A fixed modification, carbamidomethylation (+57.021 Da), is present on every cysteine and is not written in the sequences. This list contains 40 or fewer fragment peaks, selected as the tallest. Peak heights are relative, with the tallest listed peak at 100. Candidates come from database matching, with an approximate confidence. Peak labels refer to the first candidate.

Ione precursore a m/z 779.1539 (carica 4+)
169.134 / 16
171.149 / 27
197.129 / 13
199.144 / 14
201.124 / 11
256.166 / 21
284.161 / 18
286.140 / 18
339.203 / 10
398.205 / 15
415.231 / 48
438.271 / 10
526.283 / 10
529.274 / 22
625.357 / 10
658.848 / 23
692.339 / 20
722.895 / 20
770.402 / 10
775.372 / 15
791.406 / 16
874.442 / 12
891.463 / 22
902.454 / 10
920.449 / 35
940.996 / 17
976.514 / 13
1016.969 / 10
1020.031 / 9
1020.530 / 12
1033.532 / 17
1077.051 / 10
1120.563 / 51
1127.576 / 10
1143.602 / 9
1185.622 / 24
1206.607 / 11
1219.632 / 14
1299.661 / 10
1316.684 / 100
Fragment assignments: -
Peptide candidates: unassigned
Measured neutral mass: 3112.586 Da

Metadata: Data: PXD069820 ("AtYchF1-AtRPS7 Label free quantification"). This sample is of Arabidopsis thaliana origin. Conditions of this sample: material: whole seedlings; time: 11 days old. Digestion enzyme: trypsin. Spectra from Orbitrap Fusion Lumos, fragmentation method HCD.